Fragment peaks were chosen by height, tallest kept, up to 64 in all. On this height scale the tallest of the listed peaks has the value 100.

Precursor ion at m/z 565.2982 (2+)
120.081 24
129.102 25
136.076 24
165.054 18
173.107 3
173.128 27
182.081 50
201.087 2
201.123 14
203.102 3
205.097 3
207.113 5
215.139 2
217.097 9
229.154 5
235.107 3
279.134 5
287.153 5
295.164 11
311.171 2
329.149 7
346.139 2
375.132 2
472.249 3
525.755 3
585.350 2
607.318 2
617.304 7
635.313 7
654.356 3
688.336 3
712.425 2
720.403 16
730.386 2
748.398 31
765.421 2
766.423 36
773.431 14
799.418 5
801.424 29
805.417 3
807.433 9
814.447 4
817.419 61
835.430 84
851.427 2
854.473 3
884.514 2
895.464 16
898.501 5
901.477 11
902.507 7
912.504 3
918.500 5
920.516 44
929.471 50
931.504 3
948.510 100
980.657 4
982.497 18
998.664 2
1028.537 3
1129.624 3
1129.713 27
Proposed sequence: TVDRYLSLY
Posterior probability: 99%
PTMs: none
Molecular formula: C52H80N12O16
Mass error: +0.3 ppm
Intensity explained: 62%
Fragment matches:
182.08: y1
295.16: y2
814.45: y6
929.47: y7
1028.54: y8
201.12: b2
472.25: b4
635.31: b5
748.40: b6
835.43: b7
948.51: b8
617.30: b5-18
730.39: b6-18
817.42: b7-18
173.13: a2
607.32: a5
720.40: a6
807.43: a7
920.52: a8
136.08: immonium Y

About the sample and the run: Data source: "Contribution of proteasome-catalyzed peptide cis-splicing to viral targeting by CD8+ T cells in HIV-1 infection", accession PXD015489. Sample species: Homo sapiens. The sample: strain: C8166; material: T cell line cells; treatment: uninfected; extract: HLA class I-bound peptides (W6/32 immunoprecipitation). No enzymatic digestion preceded the measurement of these peptides. What were the spectra measured on? Orbitrap Fusion Lumos.